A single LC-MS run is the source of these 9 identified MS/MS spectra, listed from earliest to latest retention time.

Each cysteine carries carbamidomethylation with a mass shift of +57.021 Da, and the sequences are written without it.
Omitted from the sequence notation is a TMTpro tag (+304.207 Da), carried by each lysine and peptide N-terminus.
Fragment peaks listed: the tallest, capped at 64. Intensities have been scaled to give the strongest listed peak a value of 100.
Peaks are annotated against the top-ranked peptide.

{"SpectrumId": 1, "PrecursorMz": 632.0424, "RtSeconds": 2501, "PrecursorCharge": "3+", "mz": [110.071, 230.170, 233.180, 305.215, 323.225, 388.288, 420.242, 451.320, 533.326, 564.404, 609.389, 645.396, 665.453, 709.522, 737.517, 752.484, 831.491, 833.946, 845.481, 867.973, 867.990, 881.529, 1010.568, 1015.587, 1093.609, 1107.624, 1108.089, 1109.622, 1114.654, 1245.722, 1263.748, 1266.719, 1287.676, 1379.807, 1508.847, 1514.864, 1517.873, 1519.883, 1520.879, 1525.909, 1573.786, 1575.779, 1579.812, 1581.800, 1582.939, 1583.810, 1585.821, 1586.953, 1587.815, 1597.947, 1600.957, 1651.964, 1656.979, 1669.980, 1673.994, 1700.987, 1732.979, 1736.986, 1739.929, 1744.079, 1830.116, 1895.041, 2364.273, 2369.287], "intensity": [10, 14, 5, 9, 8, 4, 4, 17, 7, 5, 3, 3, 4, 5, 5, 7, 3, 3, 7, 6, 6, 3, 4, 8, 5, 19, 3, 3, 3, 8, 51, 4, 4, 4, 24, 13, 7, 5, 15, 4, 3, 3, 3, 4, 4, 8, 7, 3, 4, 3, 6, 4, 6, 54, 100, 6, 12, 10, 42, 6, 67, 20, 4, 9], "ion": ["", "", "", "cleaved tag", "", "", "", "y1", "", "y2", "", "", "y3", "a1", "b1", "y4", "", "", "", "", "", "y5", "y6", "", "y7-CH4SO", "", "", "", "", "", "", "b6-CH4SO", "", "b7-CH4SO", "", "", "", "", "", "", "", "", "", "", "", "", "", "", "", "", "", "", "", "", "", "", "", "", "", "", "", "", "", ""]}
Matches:
- KM(ox)EESTLK, 0.90
Error: -0.5 ppm
Cleavages seen: 7 of 7
Protein match: Sulfotransferase 1 family member D1 (Sult1d1, G3V9R3)
Order not shown by the fragments: none

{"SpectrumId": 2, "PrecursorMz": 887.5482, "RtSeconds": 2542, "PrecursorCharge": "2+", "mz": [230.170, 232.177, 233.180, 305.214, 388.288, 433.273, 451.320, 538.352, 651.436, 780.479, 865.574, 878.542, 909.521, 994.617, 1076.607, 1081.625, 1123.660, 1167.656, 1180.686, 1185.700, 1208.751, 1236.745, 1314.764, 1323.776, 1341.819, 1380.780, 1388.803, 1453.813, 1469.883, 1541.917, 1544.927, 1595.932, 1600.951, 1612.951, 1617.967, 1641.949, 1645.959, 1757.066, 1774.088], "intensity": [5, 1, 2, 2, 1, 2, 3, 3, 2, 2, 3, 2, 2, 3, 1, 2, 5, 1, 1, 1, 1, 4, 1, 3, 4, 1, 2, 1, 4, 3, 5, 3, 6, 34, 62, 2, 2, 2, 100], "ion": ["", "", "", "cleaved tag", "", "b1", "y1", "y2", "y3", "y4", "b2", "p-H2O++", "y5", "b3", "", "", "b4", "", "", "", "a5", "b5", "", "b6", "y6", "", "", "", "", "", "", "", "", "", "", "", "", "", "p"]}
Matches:
- QKEELSK, 0.90
Error: +0.0 ppm
Cleavages seen: 6 of 6
Order not shown by the fragments: none

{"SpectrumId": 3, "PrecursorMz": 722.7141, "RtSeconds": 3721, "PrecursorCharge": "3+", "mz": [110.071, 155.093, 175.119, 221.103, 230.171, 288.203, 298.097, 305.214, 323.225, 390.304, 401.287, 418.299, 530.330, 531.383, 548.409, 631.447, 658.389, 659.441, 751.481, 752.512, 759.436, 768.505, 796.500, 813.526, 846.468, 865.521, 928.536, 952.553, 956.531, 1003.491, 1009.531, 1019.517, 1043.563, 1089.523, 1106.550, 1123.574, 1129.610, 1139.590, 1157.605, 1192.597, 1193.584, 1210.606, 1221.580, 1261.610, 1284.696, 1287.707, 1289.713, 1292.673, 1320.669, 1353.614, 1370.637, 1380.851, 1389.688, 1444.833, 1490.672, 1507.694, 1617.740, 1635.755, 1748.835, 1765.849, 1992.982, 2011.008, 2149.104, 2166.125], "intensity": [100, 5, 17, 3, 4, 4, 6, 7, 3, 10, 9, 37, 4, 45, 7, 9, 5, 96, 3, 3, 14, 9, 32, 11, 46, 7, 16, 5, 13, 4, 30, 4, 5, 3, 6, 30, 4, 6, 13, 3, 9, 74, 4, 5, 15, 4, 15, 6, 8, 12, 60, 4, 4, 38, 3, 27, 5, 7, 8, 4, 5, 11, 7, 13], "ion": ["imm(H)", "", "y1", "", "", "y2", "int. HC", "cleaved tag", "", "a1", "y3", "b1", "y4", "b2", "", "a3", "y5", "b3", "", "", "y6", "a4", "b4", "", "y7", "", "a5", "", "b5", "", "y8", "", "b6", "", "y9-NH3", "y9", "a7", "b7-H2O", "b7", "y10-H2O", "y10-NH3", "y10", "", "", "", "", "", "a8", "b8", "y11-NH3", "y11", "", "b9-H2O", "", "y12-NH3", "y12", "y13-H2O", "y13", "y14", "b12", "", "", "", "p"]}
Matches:
- IIQHCSNYSTQELLR, 0.99
Error: -0.9 ppm
Cleavages seen: 14 of 14
Protein match: Dynamin-1-like protein (Dnm1l, O35303)
Order not shown by the fragments: none

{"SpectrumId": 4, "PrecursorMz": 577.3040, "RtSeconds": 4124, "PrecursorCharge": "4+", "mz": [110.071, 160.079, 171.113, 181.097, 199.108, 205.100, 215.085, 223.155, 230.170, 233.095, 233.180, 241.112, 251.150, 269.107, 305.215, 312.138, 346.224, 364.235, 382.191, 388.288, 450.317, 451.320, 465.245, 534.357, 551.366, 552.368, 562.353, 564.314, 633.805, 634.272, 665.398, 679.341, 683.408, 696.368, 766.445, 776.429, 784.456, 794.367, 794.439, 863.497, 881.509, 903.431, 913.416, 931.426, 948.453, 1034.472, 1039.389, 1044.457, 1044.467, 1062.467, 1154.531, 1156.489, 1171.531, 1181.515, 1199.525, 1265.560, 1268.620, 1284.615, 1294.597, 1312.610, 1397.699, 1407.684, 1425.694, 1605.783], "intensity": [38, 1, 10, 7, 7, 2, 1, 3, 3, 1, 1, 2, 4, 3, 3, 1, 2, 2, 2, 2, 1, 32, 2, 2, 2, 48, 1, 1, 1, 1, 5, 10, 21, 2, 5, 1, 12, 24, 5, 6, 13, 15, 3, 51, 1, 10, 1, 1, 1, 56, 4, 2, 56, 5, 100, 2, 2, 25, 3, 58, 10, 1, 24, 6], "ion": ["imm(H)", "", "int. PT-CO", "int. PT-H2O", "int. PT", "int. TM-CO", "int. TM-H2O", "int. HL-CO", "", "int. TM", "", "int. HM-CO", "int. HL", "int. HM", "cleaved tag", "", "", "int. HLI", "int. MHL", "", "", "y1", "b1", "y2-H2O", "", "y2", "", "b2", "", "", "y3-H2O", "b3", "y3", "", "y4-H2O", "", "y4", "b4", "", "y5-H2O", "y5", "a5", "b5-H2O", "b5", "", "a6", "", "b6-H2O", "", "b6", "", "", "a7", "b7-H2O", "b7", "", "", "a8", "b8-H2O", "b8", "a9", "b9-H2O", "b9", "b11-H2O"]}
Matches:
- CVDDHMHLIPTMTK, 0.99
Error: -0.4 ppm
Cleavages seen: 13 of 13
Protein match: Protein FAM136A (Fam136a, B0BN94)
Order not shown by the fragments: none

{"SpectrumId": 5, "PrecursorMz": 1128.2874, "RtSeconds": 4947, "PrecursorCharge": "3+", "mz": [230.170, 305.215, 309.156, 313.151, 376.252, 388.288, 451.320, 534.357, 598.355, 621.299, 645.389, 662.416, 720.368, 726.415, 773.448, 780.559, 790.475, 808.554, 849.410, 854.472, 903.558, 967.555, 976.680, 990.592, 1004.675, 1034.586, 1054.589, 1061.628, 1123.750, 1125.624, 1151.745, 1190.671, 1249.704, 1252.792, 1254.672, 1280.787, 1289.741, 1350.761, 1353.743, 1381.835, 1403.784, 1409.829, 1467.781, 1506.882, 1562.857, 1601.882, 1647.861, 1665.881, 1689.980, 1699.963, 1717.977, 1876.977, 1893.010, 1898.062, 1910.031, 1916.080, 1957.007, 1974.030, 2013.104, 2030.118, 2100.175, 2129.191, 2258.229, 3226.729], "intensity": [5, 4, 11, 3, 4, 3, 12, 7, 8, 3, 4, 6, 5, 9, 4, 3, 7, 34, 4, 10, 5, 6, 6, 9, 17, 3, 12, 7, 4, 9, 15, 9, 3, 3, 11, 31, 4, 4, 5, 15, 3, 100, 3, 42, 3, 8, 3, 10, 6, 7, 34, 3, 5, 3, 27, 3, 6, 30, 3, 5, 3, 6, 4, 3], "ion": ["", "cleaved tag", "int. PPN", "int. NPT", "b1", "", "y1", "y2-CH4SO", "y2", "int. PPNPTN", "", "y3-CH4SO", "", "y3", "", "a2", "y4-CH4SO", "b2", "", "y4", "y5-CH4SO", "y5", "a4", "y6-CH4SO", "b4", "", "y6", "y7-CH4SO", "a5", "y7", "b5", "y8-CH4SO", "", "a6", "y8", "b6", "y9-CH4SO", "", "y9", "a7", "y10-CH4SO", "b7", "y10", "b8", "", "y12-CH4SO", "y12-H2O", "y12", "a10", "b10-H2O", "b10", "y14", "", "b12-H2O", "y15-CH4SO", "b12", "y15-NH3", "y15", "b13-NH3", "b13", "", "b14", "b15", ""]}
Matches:
- AKPVFEEPPNPTNVEASLQQM(ox)K, 0.99
Error: -0.6 ppm
Cleavages seen: 18 of 21
Protein match: Tropomodulin-2 (Tmod2, P70566)
Order not shown by the fragments: P3-V4, P9-N10, P11-T12

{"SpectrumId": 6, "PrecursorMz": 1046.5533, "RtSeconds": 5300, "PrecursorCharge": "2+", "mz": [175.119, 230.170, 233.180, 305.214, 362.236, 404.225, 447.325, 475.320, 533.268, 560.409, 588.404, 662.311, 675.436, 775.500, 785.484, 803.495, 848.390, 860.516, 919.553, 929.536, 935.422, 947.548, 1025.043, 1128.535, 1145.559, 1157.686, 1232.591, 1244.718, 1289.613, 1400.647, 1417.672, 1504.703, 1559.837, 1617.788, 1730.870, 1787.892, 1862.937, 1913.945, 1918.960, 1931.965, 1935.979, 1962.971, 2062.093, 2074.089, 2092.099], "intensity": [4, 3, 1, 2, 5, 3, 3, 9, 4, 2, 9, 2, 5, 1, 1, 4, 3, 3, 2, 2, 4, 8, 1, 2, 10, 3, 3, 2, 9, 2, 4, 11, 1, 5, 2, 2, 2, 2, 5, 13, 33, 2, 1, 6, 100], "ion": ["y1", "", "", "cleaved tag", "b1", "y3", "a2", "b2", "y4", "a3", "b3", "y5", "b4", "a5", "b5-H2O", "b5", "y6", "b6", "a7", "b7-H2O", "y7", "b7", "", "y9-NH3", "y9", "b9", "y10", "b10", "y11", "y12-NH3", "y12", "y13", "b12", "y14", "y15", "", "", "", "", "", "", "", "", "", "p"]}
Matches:
- GLLSQGSPLSWEETQR, 0.99
Error: -0.0 ppm
Cleavages seen: 13 of 15
Protein match: Glutamate--cysteine ligase catalytic subunit (Gclc, P19468)
Order not shown by the fragments: P8-L9, T14-Q15

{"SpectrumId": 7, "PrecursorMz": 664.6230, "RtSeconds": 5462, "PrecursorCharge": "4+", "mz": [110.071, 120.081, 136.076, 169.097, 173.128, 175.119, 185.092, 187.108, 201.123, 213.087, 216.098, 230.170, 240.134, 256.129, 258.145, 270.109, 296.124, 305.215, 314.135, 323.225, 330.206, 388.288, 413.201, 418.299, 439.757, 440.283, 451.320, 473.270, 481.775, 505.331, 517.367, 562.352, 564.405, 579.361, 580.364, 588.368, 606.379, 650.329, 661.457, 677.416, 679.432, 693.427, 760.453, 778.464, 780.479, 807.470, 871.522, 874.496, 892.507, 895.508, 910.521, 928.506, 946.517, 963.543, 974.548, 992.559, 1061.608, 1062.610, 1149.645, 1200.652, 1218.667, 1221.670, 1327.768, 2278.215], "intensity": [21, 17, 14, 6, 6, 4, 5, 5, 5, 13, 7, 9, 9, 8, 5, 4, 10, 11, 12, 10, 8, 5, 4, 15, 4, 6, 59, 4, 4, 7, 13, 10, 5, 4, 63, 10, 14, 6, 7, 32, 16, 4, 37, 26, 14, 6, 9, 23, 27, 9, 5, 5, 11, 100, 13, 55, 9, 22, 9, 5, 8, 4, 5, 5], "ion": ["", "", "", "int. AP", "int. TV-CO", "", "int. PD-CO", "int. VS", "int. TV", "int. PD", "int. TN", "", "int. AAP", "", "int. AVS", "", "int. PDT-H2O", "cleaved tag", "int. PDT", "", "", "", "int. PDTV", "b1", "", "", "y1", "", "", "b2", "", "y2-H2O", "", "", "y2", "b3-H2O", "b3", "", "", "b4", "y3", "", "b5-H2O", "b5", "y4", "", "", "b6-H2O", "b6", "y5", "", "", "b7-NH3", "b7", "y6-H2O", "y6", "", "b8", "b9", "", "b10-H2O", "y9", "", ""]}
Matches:
- ISTATNAVSSVVSAAPDTVEK, 0.99
Error: +0.2 ppm
Cleavages seen: 16 of 20
Protein match: Ankyrin-3 (Ank3, O70511)
Order not shown by the fragments: S10-V12, S13-A15

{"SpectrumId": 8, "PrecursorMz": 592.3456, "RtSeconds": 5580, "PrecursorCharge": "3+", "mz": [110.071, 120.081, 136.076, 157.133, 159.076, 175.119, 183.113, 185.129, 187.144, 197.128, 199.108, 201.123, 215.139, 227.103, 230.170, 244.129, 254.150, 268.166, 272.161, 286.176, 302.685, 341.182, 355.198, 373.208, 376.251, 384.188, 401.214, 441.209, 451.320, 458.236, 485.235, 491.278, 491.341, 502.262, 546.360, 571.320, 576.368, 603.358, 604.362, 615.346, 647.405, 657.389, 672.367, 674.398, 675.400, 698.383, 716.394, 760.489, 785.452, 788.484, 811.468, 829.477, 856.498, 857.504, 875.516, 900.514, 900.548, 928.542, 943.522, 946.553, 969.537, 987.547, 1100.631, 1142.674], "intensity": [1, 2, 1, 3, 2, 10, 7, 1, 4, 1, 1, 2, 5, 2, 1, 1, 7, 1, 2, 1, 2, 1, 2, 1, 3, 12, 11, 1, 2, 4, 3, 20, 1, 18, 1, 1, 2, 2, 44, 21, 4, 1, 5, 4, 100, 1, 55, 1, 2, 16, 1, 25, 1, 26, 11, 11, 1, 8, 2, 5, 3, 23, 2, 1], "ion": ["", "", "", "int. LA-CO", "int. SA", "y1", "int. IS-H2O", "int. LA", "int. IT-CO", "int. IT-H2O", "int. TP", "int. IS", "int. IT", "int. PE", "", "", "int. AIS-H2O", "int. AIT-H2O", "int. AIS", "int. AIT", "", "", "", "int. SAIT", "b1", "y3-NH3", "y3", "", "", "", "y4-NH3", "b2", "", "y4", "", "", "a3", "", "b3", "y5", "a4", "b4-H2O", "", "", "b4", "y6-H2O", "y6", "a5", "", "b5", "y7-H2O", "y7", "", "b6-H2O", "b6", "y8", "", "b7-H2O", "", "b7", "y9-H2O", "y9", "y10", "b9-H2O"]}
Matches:
- ADLAISAITITPER, 0.99
Error: -0.6 ppm
Cleavages seen: 12 of 13
Protein match: Glutamate receptor ionotropic, delta-1 (Grid1, Q62640)
Order not shown by the fragments: P12-E13

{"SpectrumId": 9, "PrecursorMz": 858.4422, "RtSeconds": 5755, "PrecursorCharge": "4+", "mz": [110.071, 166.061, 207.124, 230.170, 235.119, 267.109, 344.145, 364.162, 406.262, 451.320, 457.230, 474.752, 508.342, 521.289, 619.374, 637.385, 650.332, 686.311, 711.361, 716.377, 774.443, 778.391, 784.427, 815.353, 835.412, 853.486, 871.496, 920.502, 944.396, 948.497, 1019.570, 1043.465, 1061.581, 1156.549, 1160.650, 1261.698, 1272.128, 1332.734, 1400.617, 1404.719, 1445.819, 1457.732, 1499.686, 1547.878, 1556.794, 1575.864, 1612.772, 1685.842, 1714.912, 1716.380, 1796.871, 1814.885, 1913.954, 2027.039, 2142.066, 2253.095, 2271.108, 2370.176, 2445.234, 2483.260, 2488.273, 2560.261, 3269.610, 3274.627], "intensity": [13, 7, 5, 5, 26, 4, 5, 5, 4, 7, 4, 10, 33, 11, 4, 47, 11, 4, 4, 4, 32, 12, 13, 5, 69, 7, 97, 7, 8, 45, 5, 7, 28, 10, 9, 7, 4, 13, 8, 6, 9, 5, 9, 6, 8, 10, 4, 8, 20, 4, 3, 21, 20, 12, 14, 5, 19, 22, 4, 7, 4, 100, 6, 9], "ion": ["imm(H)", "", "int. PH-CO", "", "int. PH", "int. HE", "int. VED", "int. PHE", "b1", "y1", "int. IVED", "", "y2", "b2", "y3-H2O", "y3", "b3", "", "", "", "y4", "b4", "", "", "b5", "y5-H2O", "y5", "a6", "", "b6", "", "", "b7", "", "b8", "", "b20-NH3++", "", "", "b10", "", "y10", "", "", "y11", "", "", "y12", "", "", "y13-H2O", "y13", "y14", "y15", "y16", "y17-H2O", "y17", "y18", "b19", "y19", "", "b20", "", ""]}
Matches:
- TDEQGLIVEDLVEEVGREEDPHEGK, 0.99
Error: +0.0 ppm
Cleavages seen: 21 of 24
Protein match: Ras GTPase-activating protein 1 (Rasa1, P50904)
Order not shown by the fragments: G16-E19

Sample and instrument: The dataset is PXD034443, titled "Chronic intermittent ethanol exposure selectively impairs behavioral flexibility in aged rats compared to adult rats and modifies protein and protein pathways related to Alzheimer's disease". Sample from Rattus norvegicus. The sample: material: hippocampus; time: young adult (8 weeks old at start); tmt mix: ethanol gavage and water gavage rats; fraction: 5. Proteins were proteolysed with trypsin. The instrument in this experiment was Q Exactive HF.